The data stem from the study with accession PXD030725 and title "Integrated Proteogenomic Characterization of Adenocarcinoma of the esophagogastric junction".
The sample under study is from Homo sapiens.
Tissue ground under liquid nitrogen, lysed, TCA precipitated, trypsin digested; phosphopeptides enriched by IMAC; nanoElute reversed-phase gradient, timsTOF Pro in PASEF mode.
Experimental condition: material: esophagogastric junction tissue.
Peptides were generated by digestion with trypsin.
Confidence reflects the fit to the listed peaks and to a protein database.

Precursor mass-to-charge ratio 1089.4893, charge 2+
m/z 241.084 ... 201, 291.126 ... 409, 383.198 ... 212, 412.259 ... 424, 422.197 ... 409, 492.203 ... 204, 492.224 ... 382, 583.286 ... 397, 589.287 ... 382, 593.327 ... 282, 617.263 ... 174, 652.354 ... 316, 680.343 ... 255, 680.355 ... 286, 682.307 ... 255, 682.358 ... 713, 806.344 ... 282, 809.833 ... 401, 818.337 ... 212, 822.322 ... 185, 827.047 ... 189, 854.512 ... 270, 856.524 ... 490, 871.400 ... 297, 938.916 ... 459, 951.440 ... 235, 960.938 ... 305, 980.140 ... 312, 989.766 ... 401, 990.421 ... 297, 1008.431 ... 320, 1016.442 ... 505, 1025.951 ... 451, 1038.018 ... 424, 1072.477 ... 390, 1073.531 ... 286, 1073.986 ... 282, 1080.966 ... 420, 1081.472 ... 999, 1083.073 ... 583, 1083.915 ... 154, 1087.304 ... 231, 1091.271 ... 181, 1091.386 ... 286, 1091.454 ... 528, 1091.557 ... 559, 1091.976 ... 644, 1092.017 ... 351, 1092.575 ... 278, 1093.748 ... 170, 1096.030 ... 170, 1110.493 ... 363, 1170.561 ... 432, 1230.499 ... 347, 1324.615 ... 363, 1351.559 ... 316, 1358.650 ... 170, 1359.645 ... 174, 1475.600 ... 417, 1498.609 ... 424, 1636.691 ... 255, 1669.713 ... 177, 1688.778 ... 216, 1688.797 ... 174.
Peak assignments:
492.224 → y4
1008.431 → y8
1351.559 → y11 +DEV
1498.609 → y12 +F
818.337 → y13^2 +H
680.355 → b6
1170.561 → b10
1016.442 → b17^2
990.421 → y8-18
809.833 → y13-17^2
1669.713 → b14-17
1080.966 → precursor-17^2
1081.472 → precursor-17^2 isotope
Proposed sequence: VLMAQHFDEVWNSEAC[+57.0215]NK
Estimated confidence: probable
Theoretical neutral mass: 2176.9670 Da
Mass error: -1.4 ppm
Bond coverage: 6 of 17
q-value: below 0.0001
Protein: ATP-dependent DNA helicase Q1 (RECQL, P46063)
Residues: 456-473
Neutral mass: 2176.964 Da
Order not shown by the fragments: V1-Q5, D8-V10, W11-E14, A15-N17